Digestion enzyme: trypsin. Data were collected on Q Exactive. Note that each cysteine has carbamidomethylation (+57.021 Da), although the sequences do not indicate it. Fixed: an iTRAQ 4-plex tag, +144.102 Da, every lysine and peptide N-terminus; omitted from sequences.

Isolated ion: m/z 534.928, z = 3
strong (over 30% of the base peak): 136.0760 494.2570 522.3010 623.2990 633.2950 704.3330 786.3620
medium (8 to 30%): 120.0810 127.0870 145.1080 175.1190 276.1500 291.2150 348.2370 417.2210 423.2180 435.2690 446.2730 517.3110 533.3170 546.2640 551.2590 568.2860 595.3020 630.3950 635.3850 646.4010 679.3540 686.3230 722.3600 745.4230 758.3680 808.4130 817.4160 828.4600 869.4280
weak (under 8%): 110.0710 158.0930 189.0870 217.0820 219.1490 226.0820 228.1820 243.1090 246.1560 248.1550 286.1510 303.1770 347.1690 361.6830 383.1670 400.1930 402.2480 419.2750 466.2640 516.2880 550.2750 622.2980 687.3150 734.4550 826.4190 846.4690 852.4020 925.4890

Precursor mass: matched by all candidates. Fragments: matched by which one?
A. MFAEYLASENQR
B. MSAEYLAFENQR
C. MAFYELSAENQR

Option A, MFAEYLASENQR. Tally of matched b and y ions: 12 for A, 6 for B and 9 for C.

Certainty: 0.99
Fragment ions:
175.1190	y(1) +R
303.1770	y(2) +Q
417.2210	y(3) +N
546.2640	y(4) +E
633.2950	y(5) +S
704.3330	y(6) +A
817.4160	y(7) +L
276.1500	b(1) +M
423.2180	b(2) +F
494.2570	b(3) +A
623.2990	b(4) +E
786.3620	b(5) +Y
158.0930	y(1)-NH3
286.1510	y(2)-NH3
400.1930	y(3)-NH3
686.3230	y(6)-H2O
248.1550	a(1)
466.2640	a(3)
595.3020	a(4)
758.3680	a(5)
189.0870	SE-CO internal
217.0820	SE internal
243.1090	NQ internal
120.0810	imm F
136.0760	imm Y
145.1080	cleaved tag